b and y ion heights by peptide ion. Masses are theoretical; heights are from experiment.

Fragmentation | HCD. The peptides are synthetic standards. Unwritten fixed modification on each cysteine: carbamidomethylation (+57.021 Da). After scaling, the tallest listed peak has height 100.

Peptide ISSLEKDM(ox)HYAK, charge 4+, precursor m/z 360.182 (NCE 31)
147.113, 100 (y1+) | 201.123, 69 (b2+)
218.150, 87 (y2+) | 259.640, 18 (y4++)
288.155, 8 (b3+) | 333.157, 25 (y5++)
381.213, 84 (y3+) | 384.190, 11 (y9+++)
390.671, 10 (y6++) | 407.525, 2 (b10+++)
413.201, 15 (y10+++) | 442.212, 5 (y11+++)
454.718, 75 (y7++) | 518.272, 43 (y4+)
519.240, 71 (y8++) | 575.782, 69 (y9++)
610.784, 3 (b10++) | 619.298, 44 (y10++)
665.308, 21 (y5+) | 780.334, 48 (y6+)
908.429, 28 (y7+) | 1037.472, 13 (y8+)

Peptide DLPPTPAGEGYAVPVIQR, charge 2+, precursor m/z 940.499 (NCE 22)
326.171, 1 (b3+) | 524.271, 1 (b5+)
612.383, 7 (y5+) | 678.867, 2 (y13++)
826.444, 100 (y16++) | 1002.573, 1 (y9+)
1188.637, 1 (y11+) | 1268.616, 4 (b13+)
1356.727, 7 (y13+) | 1554.828, 3 (y15+)

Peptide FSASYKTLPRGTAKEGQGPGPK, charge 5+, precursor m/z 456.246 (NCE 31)
147.113, 86 (y1+) | 199.624, 6 (y4++)
228.134, 8 (y5++) | 235.108, 17 (b2+)
244.166, 83 (y2+) | 292.164, 25 (y6++)
301.187, 17 (y3+) | 398.240, 33 (y4+)
449.243, 11 (y9++) | 455.261, 67 (y5+)
460.585, 31 (y14+++) | 460.914, 17 (b13+++)
484.762, 8 (y10++) | 498.279, 33 (y15+++)
531.962, 92 (y16+++) | 535.285, 11 (y11++)
563.796, 6 (y12++) | 574.660, 81 (y17+++)
583.320, 22 (y6+) | 629.015, 39 (y18+++)
640.341, 72 (y7+) | 658.025, 100 (y19+++)
690.373, 42 (y14++) | 690.867, 33 (b13++)
746.915, 17 (y15++) | 769.384, 36 (y8+)
797.439, 94 (y16++) | 861.487, 22 (y17++)

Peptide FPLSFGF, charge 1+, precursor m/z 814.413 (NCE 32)
166.086, 8 (y1+) | 223.108, 21 (y2+)
245.128, 100 (b2+) | 358.213, 38 (b3+)
370.176, 12 (y3+) | 445.245, 71 (b4+)
457.208, 8 (y4+) | 570.292, 3 (y5+)
592.313, 10 (b5+) | 649.334, 14 (b6+)
667.345, 44 (y6+)

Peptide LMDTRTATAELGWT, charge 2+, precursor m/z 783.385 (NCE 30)
120.066, 4 (y1+) | 306.145, 22 (y2+)
363.166, 3 (y3+) | 445.724, 1 (b8++)
476.250, 4 (y4+) | 481.242, 4 (b9++)
545.763, 12 (b10++) | 602.306, 2 (b11++)
617.308, 3 (b5+) | 630.816, 4 (b12++)
718.355, 3 (b6+) | 723.856, 12 (b13++)
789.392, 9 (b7+) | 890.440, 7 (b8+)
961.477, 18 (b9+) | 1090.520, 51 (b10+)
1105.564, 2 (y10+) | 1203.604, 32 (b11+)
1260.625, 100 (b12+)

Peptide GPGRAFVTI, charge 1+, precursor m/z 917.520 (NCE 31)
155.081, 13 (b2+) | 368.204, 100 (b4+)
439.241, 17 (b5+) | 586.310, 29 (b6+)
685.378, 31 (b7+) | 786.426, 50 (b8+)

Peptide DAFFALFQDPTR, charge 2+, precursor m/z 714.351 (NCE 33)
175.119, 7 (y1+) | 187.071, 23 (b2+)
276.167, 1 (y2+) | 334.140, 70 (b3+)
373.219, 100 (y3+) | 382.190, 1 (y6++)
481.208, 13 (b4+) | 488.246, 15 (y4+)
552.245, 13 (b5+) | 616.305, 23 (y5+)
665.329, 3 (b6+) | 763.373, 55 (y6+)
876.457, 43 (y7+) | 947.495, 49 (y8+)
1094.563, 28 (y9+) | 1241.631, 3 (y10+)

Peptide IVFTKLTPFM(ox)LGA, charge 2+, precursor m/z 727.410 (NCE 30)
147.076, 9 (y2+) | 213.160, 100 (b2+)
260.160, 40 (y3+) | 360.228, 14 (b3+)
407.196, 20 (y4+) | 450.781, 5 (b8++)
461.276, 13 (b4+) | 524.315, 15 (b9++)
589.371, 14 (b5+) | 597.833, 15 (b10++)
651.317, 84 (y6+) | 702.455, 22 (b6+)
752.365, 11 (y7+) | 803.503, 57 (b7+)
993.544, 11 (y9+) | 1047.624, 24 (b9+)
1094.591, 12 (y10+) | 1241.660, 43 (y11+)

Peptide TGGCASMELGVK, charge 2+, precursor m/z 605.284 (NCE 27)
147.113, 22 (y1+) | 159.076, 28 (b2+)
216.098, 40 (b3+) | 246.181, 2 (y2+)
303.203, 23 (y3+) | 376.129, 24 (b4+)
416.287, 15 (y4+) | 447.166, 8 (b5+)
497.738, 26 (y9++) | 545.329, 10 (y5+)
554.760, 3 (y11++) | 676.370, 27 (y6+)
763.402, 91 (y7+) | 834.439, 100 (y8+)
994.470, 28 (y9+) | 1051.491, 38 (y10+)
1108.513, 15 (y11+)

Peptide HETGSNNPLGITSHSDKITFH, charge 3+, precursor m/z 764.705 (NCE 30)
156.077, 83 (y1+) | 267.109, 100 (b2+)
303.145, 27 (y2+) | 368.156, 8 (b3+)
370.652, 20 (b7++) | 404.193, 22 (y3+)
419.178, 20 (b8++) | 475.720, 6 (b9++)
492.749, 10 (y8++) | 504.231, 14 (b10++)
517.277, 6 (y4+) | 536.265, 9 (y9++)
586.788, 18 (y10++) | 626.253, 8 (b6+)
645.372, 7 (y5+) | 671.841, 12 (y12++)
740.296, 62 (b7+) | 760.399, 6 (y6+)
776.910, 20 (y14++) | 824.372, 6 (b16++)
847.431, 15 (y7+) | 888.419, 7 (b17++)
934.469, 5 (y17++) | 944.961, 12 (b18++)
950.433, 9 (b9+) | 962.979, 12 (y18++)
984.490, 11 (y8+) | 995.485, 11 (b19++)
1007.454, 20 (b10+) | 1013.503, 57 (y19++)
1069.019, 20 (b20++) | 1071.522, 13 (y9+)
1078.024, 22 (y20++) | 1120.538, 7 (b11+)
1172.569, 22 (y10+) | 1285.654, 4 (y11+)
1342.675, 19 (y12+)

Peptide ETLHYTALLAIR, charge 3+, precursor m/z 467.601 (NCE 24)
175.119, 7 (y1+) | 180.124, 2 (y3++)
236.666, 14 (y4++) | 288.203, 18 (y2+)
293.208, 5 (y5++) | 359.240, 89 (y3+)
408.698, 2 (b7++) | 465.240, 1 (b8++)
472.324, 100 (y4+) | 481.241, 2 (b4+)
529.311, 2 (y9++) | 585.408, 26 (y5+)
585.853, 3 (y10++) | 636.377, 2 (y11++)
644.304, 2 (b5+) | 656.445, 9 (y6+)
745.352, 3 (b6+) | 757.493, 2 (y7+)
816.389, 21 (b7+) | 920.556, 2 (y8+)
929.473, 15 (b8+)

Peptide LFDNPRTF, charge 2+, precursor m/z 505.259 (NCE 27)
166.086, 4 (y1+) | 261.160, 28 (b2+)
267.134, 4 (y2+) | 376.187, 11 (b3+)
423.235, 2 (y3+) | 448.717, 7 (y7++)
490.230, 3 (b4+) | 520.288, 37 (y4+)
634.331, 30 (y5+) | 743.383, 2 (b6+)
749.358, 100 (y6+) | 896.426, 27 (y7+)

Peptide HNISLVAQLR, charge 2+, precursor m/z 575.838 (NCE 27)
175.119, 8 (y1+) | 252.109, 100 (b2+)
288.203, 3 (y2+) | 365.193, 33 (b3+)
416.262, 4 (y3+) | 452.225, 7 (b4+)
487.299, 15 (y4+) | 507.309, 2 (y9++)
565.309, 6 (b5+) | 586.367, 22 (y5+)
664.378, 8 (b6+) | 699.451, 16 (y6+)
735.415, 2 (b7+) | 786.483, 78 (y7+)
863.473, 3 (b8+) | 899.567, 86 (y8+)
976.557, 2 (b9+) | 1013.610, 78 (y9+)